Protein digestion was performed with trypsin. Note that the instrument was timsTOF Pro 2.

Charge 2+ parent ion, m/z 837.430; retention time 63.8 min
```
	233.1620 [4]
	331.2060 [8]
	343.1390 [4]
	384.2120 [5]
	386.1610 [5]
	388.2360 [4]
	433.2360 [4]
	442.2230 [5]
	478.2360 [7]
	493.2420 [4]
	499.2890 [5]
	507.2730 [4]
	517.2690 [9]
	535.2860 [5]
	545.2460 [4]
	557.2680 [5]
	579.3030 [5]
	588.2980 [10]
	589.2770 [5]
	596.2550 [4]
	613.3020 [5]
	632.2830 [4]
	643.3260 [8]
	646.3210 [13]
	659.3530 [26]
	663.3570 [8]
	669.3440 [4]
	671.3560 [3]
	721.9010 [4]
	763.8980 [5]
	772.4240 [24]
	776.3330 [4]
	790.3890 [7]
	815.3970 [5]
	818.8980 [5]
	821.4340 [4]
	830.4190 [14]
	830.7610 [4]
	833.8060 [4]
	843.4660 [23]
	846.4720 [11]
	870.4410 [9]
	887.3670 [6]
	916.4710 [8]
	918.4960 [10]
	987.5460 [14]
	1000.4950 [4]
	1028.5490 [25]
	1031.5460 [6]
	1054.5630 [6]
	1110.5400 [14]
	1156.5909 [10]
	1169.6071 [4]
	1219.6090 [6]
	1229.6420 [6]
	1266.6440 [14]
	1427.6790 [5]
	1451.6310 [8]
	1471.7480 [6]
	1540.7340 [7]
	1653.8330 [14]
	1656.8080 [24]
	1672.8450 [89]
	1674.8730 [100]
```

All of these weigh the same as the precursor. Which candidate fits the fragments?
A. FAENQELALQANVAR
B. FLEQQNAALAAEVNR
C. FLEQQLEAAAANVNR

B fits best. b and y ion matches: 1 for A, 9 for B and 5 for C.

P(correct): 99%
Annotated peaks: 388.2360 -> y3+, 517.2690 -> y4+, 659.3530 -> y6+, 772.4240 -> y7+, 843.4660 -> y8+, 1028.5490 -> y10+, 1156.5909 -> y11+, 763.8980 -> y14++, 646.3210 -> b5+, 1266.6440 -> y12-H2O+, 233.1620 -> a2+